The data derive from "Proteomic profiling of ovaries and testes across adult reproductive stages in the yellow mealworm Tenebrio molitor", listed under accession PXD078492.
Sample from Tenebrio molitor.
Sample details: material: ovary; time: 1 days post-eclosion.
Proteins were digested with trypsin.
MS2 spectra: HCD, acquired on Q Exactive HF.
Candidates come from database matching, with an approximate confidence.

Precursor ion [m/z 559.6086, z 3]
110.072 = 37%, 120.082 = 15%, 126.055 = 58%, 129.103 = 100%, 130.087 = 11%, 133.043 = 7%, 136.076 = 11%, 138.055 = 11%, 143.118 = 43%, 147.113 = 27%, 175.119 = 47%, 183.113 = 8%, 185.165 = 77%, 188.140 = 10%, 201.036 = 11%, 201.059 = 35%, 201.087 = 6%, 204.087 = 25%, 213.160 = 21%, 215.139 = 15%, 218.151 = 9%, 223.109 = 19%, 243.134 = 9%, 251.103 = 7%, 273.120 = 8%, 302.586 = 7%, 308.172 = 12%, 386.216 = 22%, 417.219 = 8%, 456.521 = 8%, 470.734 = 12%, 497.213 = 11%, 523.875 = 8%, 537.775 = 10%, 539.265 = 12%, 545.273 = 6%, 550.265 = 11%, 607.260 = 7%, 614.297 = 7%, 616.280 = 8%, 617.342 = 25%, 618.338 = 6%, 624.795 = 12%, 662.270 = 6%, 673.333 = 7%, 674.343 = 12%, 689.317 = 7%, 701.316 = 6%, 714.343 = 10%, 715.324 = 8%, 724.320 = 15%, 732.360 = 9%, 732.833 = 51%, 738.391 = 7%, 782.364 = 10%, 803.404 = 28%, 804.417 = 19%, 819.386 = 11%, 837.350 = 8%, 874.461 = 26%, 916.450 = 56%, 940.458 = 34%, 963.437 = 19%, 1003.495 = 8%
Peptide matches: {"LVSEGNHHADSINQR": "secure"}
Molecular formula: C68H109N25O25
Monoisotopic mass: 1675.8026 Da
Matched intensity: 35%
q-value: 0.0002
Protein: Spectrin alpha chain (GEV33_009626, A0A8J6HEM6)
Residues: 1884-1898
Species: Tenebrio molitor
Neutral mass: 1675.804 Da
Order taken from the database: G5-N6, S11-I12, N13-Q14
Ion assignments: 110.072 [immonium H]; 175.119 [y(1)]; 185.165 [a(2)]; 213.160 [b(2)]; 417.219 [y(3)]; 470.734 [y(8)²⁺]; 539.265 [y(9)²⁺]; 616.280 [y(11)-NH3²⁺]; 617.342 [y(5)]; 624.795 [y(11)²⁺]; 689.317 [y(12)²⁺]; 724.320 [y(13)-NH3²⁺]; 732.360 [y(6)]; 732.833 [y(13)²⁺]; 782.364 [y(14)²⁺]; 803.404 [y(7)]; 940.458 [y(8)]